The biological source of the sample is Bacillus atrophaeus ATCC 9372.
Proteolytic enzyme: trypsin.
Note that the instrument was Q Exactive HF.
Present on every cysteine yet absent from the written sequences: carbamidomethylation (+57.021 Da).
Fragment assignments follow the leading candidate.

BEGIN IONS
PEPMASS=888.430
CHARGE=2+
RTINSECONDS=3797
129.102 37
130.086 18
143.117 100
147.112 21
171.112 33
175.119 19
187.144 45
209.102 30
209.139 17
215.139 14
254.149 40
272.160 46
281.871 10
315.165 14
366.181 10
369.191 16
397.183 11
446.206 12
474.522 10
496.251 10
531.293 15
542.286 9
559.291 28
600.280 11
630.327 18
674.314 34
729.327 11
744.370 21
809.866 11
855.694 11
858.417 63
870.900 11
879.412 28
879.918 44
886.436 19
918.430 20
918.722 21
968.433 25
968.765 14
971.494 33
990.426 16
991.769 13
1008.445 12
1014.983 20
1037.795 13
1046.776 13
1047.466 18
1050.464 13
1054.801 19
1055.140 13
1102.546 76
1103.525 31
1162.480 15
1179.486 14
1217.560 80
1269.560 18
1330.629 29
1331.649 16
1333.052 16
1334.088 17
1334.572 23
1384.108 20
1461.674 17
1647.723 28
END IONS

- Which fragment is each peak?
  1217.560,y11
1102.546,y10
858.417,y8
879.918,precursor-NH3^2
674.314,b6
971.494,y9
1330.629,y12
559.291,b5
879.412,precursor-H2O^2
1647.723,y15
744.370,y7
918.430,b8
175.119,y1
630.327,y6
1461.674,y13
531.293,a5
315.165,b3
446.206,b4
600.280,y11-H2O^2

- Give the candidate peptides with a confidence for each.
  KGEMIDMINNGNGQVR
Estimated confidence: very high
Also possible: none close

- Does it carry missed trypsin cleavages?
  The peptide has 1, after K1.

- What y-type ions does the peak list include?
  y1, y6, y7, y8, y9, y10, y11, y12, y13 and y15.

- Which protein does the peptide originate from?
  Large ribosomal subunit assembly factor BipA (bipA, A0ABM5LW21), residues 425 to 440.